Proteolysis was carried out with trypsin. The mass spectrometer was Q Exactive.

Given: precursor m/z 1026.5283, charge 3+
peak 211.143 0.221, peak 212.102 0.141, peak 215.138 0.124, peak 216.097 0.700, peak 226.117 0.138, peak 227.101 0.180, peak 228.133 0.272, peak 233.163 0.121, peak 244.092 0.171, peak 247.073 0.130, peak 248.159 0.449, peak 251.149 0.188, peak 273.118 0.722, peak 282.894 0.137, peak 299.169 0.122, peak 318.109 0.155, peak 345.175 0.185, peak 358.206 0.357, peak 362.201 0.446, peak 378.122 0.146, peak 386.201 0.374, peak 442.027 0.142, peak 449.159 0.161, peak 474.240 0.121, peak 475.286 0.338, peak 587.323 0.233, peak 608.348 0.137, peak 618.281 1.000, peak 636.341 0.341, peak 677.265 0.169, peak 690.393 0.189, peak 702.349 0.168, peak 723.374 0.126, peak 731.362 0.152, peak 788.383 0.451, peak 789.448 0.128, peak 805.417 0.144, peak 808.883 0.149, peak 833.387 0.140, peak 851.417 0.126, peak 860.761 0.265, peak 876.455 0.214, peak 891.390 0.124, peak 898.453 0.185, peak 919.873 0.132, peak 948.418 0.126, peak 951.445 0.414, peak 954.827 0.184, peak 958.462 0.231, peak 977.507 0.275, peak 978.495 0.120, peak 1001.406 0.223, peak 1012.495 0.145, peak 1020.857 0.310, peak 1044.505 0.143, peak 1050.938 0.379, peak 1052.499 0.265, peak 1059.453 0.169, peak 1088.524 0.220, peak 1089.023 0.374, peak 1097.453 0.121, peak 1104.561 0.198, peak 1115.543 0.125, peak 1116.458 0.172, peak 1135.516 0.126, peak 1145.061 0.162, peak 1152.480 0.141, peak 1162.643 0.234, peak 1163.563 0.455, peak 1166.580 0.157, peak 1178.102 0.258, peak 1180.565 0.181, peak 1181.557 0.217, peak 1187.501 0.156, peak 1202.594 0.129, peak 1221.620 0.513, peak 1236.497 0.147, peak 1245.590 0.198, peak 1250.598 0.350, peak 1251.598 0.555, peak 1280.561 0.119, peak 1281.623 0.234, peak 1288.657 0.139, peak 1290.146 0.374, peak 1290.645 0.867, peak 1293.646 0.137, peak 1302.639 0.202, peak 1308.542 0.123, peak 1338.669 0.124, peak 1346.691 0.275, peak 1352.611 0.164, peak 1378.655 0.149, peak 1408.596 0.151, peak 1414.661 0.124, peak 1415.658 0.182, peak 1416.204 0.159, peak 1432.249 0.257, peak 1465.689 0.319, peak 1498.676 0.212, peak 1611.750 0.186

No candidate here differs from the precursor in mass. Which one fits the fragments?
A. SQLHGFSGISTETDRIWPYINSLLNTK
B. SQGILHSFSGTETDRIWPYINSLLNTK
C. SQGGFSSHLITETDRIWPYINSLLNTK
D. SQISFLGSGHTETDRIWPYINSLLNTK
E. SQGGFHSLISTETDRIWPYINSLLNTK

Choice B (SQGILHSFSGTETDRIWPYINSLLNTK). Matched b and y ions stand at 12 for A, 21 for B, 13 for C, 12 for D and 13 for E.

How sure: 99%
Annotation: 216.10 [b2], 248.16 [y2], 273.12 [b3], 299.17 [internal-QGI], 345.18 [y3-NH3], 358.21 [a4], 362.20 [y3], 386.20 [b4], 475.29 [y4], 608.35 [a6], 636.34 [b6], 723.37 [b7], 789.45 [y7], 808.88 [b15²⁺], 954.83 [y25³⁺], 958.46 [b17²⁺], 1020.86 [precursor-NH3³⁺], 1088.52 [b19²⁺], 1089.02 [b19²⁺ isotope], 1104.56 [y19²⁺], 1115.54 [b11], 1145.06 [b20²⁺], 1162.64 [y10], 1178.10 [y20²⁺], 1221.62 [y21²⁺], 1245.59 [b22²⁺], 1281.62 [y22-NH3²⁺], 1290.15 [y22²⁺], 1290.65 [y22²⁺ isotope], 1346.69 [y23²⁺]